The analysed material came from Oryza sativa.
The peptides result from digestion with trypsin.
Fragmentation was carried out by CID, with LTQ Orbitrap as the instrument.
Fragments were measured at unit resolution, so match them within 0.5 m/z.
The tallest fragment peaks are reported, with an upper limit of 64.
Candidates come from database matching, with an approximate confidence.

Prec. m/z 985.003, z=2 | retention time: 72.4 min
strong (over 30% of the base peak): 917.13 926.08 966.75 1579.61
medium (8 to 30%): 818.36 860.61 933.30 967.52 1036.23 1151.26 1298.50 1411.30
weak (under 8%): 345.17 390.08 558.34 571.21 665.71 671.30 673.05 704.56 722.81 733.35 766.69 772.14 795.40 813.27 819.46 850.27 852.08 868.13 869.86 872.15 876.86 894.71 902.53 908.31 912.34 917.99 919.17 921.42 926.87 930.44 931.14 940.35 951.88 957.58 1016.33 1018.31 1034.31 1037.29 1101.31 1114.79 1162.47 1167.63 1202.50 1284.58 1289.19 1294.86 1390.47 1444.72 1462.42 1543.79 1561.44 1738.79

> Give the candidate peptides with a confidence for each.
#1 YLLPALFDPATSTC(cam)STLV (0.99)

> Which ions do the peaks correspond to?
390.08 -> b3, 558.34 -> b5, 671.30 -> b6, 818.36 -> b7, 819.46 -> b7 13C, 868.13 -> y8, 921.42 -> y9-H2O, 933.30 -> b8, 1018.31 -> y10-H2O, 1036.23 -> y10, 1037.29 -> y10 13C, 1101.31 -> b10, 1151.26 -> y11, 1202.50 -> b11, 1298.50 -> y12, 1390.47 -> b13, 1411.30 -> y13, 1579.61 -> y15, 1738.79 -> b16

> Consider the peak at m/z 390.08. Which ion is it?
The ion observed at m/z 390.08 is b3. It represents the first 3 residues (YLL), charge 1+.